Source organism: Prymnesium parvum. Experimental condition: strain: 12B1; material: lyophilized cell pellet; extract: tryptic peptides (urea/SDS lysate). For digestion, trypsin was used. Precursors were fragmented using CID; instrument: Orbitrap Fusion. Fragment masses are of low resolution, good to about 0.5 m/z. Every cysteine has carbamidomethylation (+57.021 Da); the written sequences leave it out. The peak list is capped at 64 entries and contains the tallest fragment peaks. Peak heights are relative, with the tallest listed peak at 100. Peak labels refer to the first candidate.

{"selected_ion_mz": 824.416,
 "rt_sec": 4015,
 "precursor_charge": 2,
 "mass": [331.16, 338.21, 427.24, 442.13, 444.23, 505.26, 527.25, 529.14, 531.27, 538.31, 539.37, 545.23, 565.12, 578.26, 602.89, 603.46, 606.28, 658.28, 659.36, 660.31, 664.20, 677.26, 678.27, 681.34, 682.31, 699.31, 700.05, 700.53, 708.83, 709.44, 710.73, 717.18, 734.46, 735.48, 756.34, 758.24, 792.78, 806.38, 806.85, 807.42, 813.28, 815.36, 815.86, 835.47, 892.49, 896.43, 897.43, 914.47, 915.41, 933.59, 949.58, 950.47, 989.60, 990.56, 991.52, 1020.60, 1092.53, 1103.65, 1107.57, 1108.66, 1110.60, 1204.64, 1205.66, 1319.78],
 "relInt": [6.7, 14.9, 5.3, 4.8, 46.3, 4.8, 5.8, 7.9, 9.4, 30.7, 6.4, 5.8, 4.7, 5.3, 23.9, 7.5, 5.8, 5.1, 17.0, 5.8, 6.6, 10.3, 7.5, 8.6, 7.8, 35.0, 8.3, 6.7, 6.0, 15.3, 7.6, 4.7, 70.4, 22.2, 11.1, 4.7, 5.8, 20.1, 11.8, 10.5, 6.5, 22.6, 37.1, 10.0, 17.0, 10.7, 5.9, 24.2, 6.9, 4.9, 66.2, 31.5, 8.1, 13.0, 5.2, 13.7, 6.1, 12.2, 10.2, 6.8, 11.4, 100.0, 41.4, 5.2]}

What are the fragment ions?
- y2 +YR, 338.21
- y4 +SL, 538.31
- y6 +PV, 734.46
- y7 +T, 835.47
- y8 +G, 892.49
- y9 +G, 949.58
- y10 +A, 1020.60
- y11 +S, 1107.57
- y12 +P, 1204.64
- y12^2, 602.89
- y13 +D, 1319.78
- b4, 444.23
- b7 +PSA, 699.31
- b8 +G, 756.34
- b9 +G, 813.28
- b10 +T, 914.47
- b12 +PV, 1110.60
- b4-NH3, 427.24
- b7-H2O, 681.34
- b10-H2O, 896.43
- b12-H2O, 1092.53
- parent-H2O^2, 815.86
- y4 13C, 539.37
- y6 13C, 735.48
- b10 13C, 915.41
- y9 13C, 950.47
- y11 13C, 1108.66
- y12 13C, 1205.66

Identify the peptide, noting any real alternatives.
LTNDPSAGGTPVSLYR, 99%

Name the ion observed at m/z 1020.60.
The peak at m/z 1020.60 is y10: the last 10 residues (AGGTPVSLYR), charge 1+.

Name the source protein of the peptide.
Uncharacterized protein (AB1Y20_004817, A0AB34IZX8), residues 377 to 392.